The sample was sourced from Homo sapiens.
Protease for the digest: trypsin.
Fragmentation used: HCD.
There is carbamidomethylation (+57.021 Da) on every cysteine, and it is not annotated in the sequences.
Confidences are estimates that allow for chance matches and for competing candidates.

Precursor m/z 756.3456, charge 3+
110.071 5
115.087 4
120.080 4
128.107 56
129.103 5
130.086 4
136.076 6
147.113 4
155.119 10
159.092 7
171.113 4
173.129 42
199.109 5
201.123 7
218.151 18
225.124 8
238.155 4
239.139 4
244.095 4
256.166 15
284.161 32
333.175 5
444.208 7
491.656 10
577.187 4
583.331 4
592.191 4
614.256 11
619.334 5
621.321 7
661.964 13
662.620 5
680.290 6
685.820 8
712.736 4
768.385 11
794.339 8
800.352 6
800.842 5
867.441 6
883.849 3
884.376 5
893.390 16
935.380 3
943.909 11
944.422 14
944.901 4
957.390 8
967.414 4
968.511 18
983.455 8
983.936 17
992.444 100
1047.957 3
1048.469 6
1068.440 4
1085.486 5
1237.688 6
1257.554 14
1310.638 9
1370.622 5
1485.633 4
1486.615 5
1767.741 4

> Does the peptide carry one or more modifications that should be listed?
Yes, list acetylation on the N-terminus.

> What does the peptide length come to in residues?
A total of 19 residues.

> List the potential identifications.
{"[+42.0106]-LQPTWNDLGDKYNSMEDAK": "confident"}

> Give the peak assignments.
a1 128.11; y1-H2O 129.10; y1-NH3 130.09; Imm-Y 136.08; y1 147.11; Imm-W 159.09; int. LG 171.11; int. PT 199.11; y2-NH3 201.12; y2 218.15; a2 256.17; b2 284.16; y3 333.18; y4-H2O 444.21; int. PTWND 614.26; y17+++ 661.96; y6 680.29; y12++ 685.82; y7 794.34; y14++ 800.35; y15-H2O++ 884.38; y15++ 893.39; y16++ 943.91; y8 957.39; y17-H2O++ 983.46; y17-NH3++ 983.94; y17++ 992.44; y18-NH3++ 1047.96; y9 1085.49; y11 1257.55; b11 1310.64; y12 1370.62; y13 1485.63; y15-H2O 1767.74